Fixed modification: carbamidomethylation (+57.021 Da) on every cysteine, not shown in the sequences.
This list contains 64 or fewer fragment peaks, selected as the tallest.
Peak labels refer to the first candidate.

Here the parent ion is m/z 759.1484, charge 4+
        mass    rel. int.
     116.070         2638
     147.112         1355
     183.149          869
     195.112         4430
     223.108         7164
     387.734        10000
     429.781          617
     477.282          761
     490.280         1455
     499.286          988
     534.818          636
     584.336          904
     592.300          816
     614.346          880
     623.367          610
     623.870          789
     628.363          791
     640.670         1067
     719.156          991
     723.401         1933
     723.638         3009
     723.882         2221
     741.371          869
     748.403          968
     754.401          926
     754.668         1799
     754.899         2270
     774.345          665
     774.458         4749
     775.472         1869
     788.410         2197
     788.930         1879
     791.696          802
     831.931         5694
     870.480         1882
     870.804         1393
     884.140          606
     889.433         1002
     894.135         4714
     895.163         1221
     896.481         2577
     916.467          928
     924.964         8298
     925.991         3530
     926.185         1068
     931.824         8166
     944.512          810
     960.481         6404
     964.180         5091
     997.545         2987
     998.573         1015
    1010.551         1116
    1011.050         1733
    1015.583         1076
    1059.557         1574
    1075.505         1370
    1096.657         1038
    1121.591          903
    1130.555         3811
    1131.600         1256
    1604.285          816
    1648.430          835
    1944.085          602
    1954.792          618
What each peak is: 147.112: y1 +K; 774.458: y7; 387.734: y7++; 623.367: y11++; 788.410: y15++; 831.931: y16++ +S; 924.964: y18++ +GE; 960.481: y19++ +A; 640.670: y19+++; 894.135: y26+++; 931.824: y27+++ +I; 964.180: y28+++ +P; 1130.555: b22++; 614.346: y11-H2O++; 916.467: y18-NH3++; 223.108: b2-H2O; 997.545: b9-H2O; 499.286: b9-H2O++; 584.336: b11-H2O++; 116.070: a1; 754.899: precursor-NH3++++; 490.280: int VRFS; 623.870: y11++ M+1
Rank 1: (ac)-TPIAVRFSTVAGESGSADTVRDPRGFAVK
Confidence: 0.90
Modified residues: acetylation on the N-terminus
Elemental formula: C132H213N39O43
Share of listed intensity explained: 60%
Taxon: Homo sapiens
Neutral mass: 3032.564 Da
Order taken from the database: A4-V10, G12-E13, G15-D18, T19-D22, P23-V28

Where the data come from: This one is from Homo sapiens. The proteins underwent trypsin digestion. Note that fragmentation was by HCD.